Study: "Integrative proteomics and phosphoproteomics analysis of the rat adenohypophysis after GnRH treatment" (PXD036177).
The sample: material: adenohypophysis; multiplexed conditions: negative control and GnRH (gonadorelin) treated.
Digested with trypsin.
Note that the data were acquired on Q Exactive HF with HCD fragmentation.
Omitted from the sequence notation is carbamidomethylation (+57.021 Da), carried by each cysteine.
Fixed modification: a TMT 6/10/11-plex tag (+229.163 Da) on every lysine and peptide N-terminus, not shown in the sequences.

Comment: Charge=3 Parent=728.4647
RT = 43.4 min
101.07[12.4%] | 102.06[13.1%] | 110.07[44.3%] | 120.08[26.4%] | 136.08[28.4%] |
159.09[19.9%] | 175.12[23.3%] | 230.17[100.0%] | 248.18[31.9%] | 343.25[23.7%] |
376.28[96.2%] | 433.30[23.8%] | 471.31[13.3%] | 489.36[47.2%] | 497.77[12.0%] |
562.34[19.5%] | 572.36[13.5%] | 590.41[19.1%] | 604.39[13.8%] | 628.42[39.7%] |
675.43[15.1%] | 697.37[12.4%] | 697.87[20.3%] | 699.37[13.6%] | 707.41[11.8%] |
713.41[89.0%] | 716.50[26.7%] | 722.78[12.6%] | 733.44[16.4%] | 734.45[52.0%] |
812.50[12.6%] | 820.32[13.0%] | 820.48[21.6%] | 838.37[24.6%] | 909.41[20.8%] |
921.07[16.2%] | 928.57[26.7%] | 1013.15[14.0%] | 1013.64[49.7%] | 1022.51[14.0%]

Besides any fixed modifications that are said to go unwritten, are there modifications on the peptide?
No modification to report.

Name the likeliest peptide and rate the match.
LQLSVQKPDQVIK
Confidence in the match: secure
Not ruled out: none found

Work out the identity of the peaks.
230.17 whole tag, 376.28 y1, 734.45 b9++, 489.36 y2, 628.42 b7++, 716.50 y4, 928.57 y6, 343.25 b1, 921.07 y12++, 471.31 b2, 722.78 p-NH3+++, 101.07 imm(Q)

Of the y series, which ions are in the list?
y1, y2, y4, y6 and y12.

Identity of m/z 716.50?
The ion y4 accounts for m/z 716.50: the last 4 residues (QVIK), charge 1+.

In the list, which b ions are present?
b1, b2, b7 and b9.